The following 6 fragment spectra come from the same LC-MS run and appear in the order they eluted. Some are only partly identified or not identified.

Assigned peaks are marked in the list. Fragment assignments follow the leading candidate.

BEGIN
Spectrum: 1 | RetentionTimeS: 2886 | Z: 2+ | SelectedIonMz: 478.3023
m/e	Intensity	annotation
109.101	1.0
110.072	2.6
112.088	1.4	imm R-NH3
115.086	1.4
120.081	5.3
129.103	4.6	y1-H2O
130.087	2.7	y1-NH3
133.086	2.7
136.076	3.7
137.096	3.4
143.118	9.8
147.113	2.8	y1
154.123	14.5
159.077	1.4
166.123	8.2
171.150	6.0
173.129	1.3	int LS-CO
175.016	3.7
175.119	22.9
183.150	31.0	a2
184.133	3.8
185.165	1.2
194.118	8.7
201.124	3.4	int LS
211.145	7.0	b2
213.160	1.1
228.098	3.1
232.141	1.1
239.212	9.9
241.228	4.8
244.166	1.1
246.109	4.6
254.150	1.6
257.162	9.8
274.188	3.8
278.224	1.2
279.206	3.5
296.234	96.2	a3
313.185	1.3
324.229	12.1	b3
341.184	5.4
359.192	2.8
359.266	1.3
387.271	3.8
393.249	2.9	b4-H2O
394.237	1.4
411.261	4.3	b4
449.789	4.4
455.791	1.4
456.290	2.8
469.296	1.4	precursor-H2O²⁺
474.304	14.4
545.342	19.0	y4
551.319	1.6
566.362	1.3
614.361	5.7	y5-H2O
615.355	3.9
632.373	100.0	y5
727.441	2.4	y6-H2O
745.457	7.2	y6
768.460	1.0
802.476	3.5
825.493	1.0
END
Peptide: IPLSIRQ(+0.98)K [0.80]; or something unlisted [0.20]
Measured neutral mass: 954.590 Da

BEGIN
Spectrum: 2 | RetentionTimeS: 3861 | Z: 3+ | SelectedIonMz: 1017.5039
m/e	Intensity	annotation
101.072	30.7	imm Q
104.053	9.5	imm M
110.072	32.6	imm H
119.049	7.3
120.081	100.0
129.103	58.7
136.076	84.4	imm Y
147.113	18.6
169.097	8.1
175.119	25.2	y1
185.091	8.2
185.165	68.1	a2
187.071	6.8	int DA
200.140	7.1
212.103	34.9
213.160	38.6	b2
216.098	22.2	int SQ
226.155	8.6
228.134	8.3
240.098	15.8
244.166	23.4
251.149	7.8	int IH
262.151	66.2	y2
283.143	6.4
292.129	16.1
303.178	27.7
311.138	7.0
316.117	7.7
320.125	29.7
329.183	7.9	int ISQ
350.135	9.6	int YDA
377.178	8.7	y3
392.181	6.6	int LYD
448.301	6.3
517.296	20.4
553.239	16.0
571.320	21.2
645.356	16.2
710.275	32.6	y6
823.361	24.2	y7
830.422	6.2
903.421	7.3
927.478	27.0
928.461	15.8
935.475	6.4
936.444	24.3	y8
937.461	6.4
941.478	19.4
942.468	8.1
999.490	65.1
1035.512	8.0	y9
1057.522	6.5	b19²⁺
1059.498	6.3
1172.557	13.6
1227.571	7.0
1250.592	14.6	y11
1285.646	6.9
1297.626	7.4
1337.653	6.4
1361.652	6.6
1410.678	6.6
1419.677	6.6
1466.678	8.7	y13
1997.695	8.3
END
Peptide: VLYDAEISQIHQSVTDTNVILSMDN(+0.98)SR picked at isotope +1 [0.90]
Mods: deamidation on N25
Theoretical neutral mass: 3048.4710 Da
Species: Homo sapiens
Measured neutral mass: 3049.490 Da (M+1 peak)
Residues whose order the peaks leave open: V1-L2, Y3-V14, T15-D16, T17-N18, S22-D24

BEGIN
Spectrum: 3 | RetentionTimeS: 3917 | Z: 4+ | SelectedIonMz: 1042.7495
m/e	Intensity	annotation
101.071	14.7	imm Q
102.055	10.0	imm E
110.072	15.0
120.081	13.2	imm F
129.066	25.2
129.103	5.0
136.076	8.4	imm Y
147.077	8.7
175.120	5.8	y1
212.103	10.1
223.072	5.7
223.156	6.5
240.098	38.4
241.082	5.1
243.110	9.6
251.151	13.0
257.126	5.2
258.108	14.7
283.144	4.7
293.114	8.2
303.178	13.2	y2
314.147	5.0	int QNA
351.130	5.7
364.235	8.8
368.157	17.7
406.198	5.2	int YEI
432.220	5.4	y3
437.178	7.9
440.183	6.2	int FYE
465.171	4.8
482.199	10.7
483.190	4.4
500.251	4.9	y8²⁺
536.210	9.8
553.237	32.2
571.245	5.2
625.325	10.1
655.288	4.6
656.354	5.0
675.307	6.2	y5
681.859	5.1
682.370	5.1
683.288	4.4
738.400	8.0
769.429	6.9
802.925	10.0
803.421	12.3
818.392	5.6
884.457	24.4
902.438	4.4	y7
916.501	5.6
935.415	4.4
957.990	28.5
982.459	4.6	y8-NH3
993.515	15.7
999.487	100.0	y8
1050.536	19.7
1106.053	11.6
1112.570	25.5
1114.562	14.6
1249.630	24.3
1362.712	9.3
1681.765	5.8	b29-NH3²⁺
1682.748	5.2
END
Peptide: LNESQAPKADNNFNKEQQNAFYEILNM(+15.99)PNLNEEQR picked at isotope +1 [0.35]; or LNESQAP(+15.99)KADNNFNKEQQNAFYEILNMPNLNEEQR picked at isotope +1 [0.10]; or something unlisted [0.55]
Measured neutral mass: 4166.969 Da (M+1 peak)

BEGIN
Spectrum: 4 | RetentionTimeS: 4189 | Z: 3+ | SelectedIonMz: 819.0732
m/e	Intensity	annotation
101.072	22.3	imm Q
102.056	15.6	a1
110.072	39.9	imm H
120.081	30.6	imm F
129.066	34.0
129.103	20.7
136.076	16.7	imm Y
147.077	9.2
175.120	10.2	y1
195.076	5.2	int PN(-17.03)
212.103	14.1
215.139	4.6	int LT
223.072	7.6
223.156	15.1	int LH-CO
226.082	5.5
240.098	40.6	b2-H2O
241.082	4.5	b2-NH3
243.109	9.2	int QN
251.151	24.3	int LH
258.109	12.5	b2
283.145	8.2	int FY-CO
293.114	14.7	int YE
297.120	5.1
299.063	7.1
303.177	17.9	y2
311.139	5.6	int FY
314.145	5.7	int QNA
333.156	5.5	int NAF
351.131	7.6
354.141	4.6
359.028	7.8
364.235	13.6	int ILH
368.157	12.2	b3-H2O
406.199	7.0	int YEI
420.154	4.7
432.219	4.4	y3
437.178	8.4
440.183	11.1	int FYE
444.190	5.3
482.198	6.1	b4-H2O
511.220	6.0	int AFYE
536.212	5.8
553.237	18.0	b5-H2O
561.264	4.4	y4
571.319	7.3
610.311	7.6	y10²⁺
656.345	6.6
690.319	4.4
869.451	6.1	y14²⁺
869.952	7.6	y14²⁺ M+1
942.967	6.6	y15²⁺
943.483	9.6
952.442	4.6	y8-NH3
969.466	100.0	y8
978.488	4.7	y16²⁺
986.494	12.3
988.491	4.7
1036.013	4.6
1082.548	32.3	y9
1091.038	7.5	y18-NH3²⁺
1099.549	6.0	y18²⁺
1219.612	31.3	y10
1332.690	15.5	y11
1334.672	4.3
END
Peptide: EQQNAFYEILHLPN(-17.03)LTEEQR [0.70]; or something unlisted [0.30]
Measured neutral mass: 2454.198 Da

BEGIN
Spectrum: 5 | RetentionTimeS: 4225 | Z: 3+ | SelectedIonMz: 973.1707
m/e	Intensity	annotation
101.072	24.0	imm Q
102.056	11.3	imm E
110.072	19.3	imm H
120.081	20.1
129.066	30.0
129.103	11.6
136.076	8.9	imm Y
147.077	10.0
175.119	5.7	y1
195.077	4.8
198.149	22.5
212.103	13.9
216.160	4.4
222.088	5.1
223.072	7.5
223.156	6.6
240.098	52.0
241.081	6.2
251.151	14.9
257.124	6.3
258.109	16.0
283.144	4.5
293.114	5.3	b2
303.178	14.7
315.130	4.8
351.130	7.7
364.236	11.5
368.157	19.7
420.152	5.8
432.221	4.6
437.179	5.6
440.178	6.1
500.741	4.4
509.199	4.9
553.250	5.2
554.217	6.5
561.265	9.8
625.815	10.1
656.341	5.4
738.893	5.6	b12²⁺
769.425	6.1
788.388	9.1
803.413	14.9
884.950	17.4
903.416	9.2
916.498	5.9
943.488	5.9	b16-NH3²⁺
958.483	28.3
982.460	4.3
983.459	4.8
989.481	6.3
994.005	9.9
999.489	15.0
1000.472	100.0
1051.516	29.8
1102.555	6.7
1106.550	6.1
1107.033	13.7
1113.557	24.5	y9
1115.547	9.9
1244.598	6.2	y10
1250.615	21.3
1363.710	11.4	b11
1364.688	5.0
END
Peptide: YEWNKLQSVKSIVPMVHLSWNMAR picked at isotope +1 [0.30]; or YEWN(+0.98)KLQSVKSIVPMVHLSWNMAR [0.20]; or HIAPGPKETSFTFQMDVSNVEAIRSR [0.15]; or something unlisted [0.35]
Measured neutral mass: 2916.490 Da (M+1 peak)

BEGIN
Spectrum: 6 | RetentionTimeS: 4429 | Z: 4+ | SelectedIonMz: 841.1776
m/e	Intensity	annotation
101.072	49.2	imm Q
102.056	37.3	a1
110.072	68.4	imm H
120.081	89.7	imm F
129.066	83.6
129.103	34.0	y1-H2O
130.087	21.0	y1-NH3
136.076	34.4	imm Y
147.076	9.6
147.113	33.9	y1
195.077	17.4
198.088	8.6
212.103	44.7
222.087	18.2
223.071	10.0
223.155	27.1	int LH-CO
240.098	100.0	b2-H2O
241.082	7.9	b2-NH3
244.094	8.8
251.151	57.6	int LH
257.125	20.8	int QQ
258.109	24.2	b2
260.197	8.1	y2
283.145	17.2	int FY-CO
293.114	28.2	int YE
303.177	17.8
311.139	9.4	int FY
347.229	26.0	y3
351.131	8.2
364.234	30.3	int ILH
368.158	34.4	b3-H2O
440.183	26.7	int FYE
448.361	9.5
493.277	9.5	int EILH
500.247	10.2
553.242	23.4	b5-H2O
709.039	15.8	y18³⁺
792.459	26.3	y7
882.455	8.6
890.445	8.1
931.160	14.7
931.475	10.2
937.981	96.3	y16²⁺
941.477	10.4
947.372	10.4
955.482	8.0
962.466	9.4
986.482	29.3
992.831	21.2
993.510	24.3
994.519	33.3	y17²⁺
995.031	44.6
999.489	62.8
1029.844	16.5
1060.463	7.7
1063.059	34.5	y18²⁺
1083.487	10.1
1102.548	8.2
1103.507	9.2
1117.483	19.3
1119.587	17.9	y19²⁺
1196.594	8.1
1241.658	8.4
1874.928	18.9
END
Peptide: EQQNAFYEILHLPN(+0.98)LTEEQRNGFIQSLK picked at isotope +1 [0.50]; or EQQN(+0.98)AFYEILHLPNLTEEQRN(+0.98)GFIQSLK [0.30]; or something unlisted [0.20]
Measured neutral mass: 3360.681 Da (M+1 peak)

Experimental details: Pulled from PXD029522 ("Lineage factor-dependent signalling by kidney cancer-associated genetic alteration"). The analysed material came from Homo sapiens. Conditions of this sample: material: cells; health: clear cell renal cell carcinoma; treatment: rabbit IgG control pull-down. The sample was digested using trypsin. The measurements used Q Exactive as the mass spectrometer and HCD for fragmentation.